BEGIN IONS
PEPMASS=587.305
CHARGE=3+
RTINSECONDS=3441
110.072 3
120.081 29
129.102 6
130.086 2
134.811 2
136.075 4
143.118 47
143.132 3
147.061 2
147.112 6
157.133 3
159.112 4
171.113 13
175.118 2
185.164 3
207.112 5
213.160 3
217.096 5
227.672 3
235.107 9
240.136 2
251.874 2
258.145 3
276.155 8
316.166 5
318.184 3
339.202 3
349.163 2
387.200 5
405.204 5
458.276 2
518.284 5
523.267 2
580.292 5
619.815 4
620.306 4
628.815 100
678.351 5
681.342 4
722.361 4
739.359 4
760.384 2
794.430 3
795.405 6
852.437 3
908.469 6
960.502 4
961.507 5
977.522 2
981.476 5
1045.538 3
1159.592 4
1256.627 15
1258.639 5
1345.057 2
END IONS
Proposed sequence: GIFSVPGGHNLYLEEK
Confidence in the match: 99%
PTMs: none | Share of listed intensity explained: 82% | Source protein: Guanylate-binding protein 4 (GBP4, Q96PP9) | Protein positions: 439-454 | Species: Homo sapiens | Neutral mass: 1758.893 Da | Residues whose order the peaks leave open: G1-I2, S4-V5
Annotated peaks: 147.112 y1, 276.155 y2, 405.204 y3, 518.284 y4, 681.342 y5, 794.430 y6, 908.469 y7, 1045.538 y8, 523.267 y8 2+, 1159.592 y10, 580.292 y10 2+, 1256.627 y11, 628.815 y11 2+, 795.405 y14 2+, 171.113 b2, 318.184 b3, 852.437 b9, 678.351 b13 2+, 129.102 y1-H2O, 130.086 y1-NH3, 258.145 y2-H2O, 619.815 y11-H2O 2+, 620.306 y11-NH3 2+, 387.200 b4-H2O, 143.118 a2, 207.112 int(FS-CO), 217.096 int(FS-H2O), 235.107 int(FS), 349.163 int(PGGH), 110.072 Imm-H, 120.081 Imm-F, 136.075 Imm-Y

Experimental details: The material is from Homo sapiens. Cleaved with trypsin. How were the spectra acquired? On Orbitrap Exploris 480, using HCD.